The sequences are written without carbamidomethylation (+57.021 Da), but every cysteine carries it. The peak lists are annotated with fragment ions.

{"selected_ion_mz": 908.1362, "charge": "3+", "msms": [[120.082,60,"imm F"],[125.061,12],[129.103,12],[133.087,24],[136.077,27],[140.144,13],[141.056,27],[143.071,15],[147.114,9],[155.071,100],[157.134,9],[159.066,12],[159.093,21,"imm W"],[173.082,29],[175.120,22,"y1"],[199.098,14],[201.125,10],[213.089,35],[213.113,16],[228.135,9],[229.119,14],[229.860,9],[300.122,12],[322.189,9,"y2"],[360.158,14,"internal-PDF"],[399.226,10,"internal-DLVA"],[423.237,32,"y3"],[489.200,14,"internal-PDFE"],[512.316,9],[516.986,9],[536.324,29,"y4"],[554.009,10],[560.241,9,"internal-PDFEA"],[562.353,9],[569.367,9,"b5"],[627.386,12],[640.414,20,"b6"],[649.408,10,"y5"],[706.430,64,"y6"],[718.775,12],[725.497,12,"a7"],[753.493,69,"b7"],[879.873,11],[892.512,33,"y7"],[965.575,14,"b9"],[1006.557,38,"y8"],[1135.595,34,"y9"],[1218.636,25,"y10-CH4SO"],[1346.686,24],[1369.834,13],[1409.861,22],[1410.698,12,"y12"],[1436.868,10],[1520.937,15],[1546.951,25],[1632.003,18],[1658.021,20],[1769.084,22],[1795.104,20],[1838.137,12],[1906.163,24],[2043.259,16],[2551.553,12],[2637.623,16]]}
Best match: KLDLVAIPDFEAGAM[Oxidation]ENWGLLTFR (confident, 99%)
Mods: oxidation on M15
Formula: C125H192N30O36S
Theoretical neutral mass: 2721.3836 Da
Share of listed intensity explained: 43%
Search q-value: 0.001
Neutral mass: 2721.387 Da

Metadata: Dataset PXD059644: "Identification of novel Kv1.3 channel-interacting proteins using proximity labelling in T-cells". The sample was obtained from Homo sapiens. Recorded for this sample: strain: Jurkat clone E6-1; material: cells; medium: RPMI-1640 with 10% FBS. Protease for the digest: trypsin. The peptides were measured on Q Exactive. These are deconvoluted peaks, so an ion of higher charge, the precursor included, can appear at its 1+ m/z.